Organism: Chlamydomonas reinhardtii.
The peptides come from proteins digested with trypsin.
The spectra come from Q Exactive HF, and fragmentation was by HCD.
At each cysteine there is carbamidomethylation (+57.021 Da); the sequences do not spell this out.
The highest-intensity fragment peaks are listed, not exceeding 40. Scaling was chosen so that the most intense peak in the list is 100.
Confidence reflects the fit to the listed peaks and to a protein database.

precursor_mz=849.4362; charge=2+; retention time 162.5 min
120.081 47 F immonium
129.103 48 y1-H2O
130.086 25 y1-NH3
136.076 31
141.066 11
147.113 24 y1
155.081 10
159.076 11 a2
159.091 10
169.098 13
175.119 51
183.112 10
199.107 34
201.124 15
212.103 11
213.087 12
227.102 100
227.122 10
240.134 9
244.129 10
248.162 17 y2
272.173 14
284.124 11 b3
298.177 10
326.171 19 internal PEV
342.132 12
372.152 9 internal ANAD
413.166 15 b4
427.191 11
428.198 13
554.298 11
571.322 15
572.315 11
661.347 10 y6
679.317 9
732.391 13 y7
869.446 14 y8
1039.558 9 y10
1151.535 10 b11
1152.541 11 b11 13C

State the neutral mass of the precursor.
1696.858 Da, which is the difference m/z − 1.00728 multiplied by 2.

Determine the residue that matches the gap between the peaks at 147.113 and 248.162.
For a gap of 101.049, the match is threonine (T), with residue mass 101.048.

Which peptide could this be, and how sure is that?
ADPEVFGLHANADITK
Conf.: near certain, 98%